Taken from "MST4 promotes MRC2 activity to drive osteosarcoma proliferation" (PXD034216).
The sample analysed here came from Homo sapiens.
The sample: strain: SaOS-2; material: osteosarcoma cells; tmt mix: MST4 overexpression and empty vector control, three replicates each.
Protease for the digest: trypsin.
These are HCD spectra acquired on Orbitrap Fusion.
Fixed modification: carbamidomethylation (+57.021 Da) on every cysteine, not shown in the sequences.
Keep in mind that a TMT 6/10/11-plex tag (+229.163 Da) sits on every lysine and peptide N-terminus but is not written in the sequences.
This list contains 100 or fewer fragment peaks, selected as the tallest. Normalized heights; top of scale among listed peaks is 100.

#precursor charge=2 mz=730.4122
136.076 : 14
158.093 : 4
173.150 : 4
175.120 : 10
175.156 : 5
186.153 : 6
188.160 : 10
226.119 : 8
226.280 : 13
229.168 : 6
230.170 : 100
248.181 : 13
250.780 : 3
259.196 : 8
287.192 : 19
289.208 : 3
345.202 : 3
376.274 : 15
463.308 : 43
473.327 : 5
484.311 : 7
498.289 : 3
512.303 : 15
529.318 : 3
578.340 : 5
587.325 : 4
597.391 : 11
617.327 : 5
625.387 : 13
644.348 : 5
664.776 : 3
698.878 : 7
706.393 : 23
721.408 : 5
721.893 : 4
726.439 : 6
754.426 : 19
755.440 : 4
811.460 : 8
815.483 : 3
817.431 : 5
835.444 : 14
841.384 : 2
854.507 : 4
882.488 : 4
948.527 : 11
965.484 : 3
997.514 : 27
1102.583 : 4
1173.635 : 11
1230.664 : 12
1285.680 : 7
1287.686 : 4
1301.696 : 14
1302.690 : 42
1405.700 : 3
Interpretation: GPQLEGADSK, confident, 99%
Modified residues: only the fixed ones; Elemental formula: C57[13C]8H108N14[15N]2O21; Matched intensity: 63%; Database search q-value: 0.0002; Observed mass: 1458.810 Da
Assigned peaks: int. PQ at 226.119, cleaved tag at 230.170, a1 at 259.196, b1 at 287.192, y1 at 376.274, y2 at 463.308, a3 at 484.311, b3 at 512.303, y3 at 578.340, y9++ at 587.325, a4 at 597.391, b4 at 625.387, y5 at 706.393, precursor-H2O++ at 721.408, precursor-NH3++ at 721.893, a5 at 726.439, b5 at 754.426, b6 at 811.460, y6-H2O at 817.431, y6 at 835.444, b7 at 882.488, y7 at 948.527, b8 at 997.514, y9 at 1173.635